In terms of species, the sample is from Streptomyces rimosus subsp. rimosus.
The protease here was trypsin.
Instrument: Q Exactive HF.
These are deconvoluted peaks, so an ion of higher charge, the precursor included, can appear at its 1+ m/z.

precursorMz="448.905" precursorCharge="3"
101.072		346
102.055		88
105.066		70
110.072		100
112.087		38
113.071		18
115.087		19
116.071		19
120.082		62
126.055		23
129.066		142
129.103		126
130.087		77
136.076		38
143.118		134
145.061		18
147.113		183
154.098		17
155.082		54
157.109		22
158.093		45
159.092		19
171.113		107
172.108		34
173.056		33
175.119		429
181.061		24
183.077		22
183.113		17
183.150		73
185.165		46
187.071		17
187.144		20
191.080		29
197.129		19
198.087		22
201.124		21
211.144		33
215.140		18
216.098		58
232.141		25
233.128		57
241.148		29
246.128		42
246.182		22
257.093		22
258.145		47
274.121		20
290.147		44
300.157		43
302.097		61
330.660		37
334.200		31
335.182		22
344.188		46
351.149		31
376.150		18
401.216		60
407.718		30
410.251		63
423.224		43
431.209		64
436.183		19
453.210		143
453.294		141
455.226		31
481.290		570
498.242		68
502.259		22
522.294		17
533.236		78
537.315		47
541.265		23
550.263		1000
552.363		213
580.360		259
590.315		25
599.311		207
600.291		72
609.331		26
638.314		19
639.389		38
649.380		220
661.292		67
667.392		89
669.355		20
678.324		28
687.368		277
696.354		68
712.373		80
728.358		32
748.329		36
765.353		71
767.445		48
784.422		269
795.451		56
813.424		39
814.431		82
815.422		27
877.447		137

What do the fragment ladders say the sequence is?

At charge 3+, a precursor m/z of 448.905 gives a neutral mass of 1343.693 Da.

y-ion ladder, read starting at the C-terminus, from H2O plus a proton (19.018):
y1 175.119: +156.101 = R
y2 290.147: +115.028 = D
y3 453.210: +163.063 = Y
y4 550.263: +97.053 = P
y5 678.324: +128.061 = Q
y6 765.353: +87.029 = S
MH+ exceeds the last y ion by 579.35, corresponding to an unread stretch

b-ion ladder, read starting at the N-terminus, from a single proton (1.007):
b(n) 410.251: +409.244 = an unread stretch
b(n) 481.290: +71.039 = A
b(n) 580.360: +99.070 = V
b(n) 667.392: +87.032 = S
b(n) 795.451: +128.059 = Q

From these steps alone: (409.244 Da)AVSQPYDR.

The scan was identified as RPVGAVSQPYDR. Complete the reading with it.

RPVG accounts for the 409.244 gap (calc. 409.244).
Peptide mass: 1343.695 Da (calculated).

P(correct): 99%
Fragment matches:
  101.072 imm. Q
  112.087 imm. R-NH3
  129.066 internal-GA
  136.076 imm. Y
  143.118 internal-AV-CO
  157.109 y1-H2O+
  158.093 y1-NH3+
  171.113 internal-AV
  175.119 y1+
  197.129 internal-PV
  198.087 internal-SQ-H2O
  216.098 internal-SQ
  232.141 b5-H2O++
  241.148 b5++
  258.145 internal-AVS
  290.147 y2+
  330.660 y5-H2O++
  334.200 b7++
  376.150 internal-PYD
  410.251 b4+
  436.183 y3-NH3+
  453.210 y3+
  453.294 a5+
  481.290 b5+
  533.236 y4-NH3+
  550.263 y4+
  552.363 a6+
  580.360 b6+
  649.380 b7-H2O+
  661.292 y5-NH3+
  667.392 b7+
  678.324 y5+
  748.329 y6-NH3+
  765.353 y6+
  795.451 b8+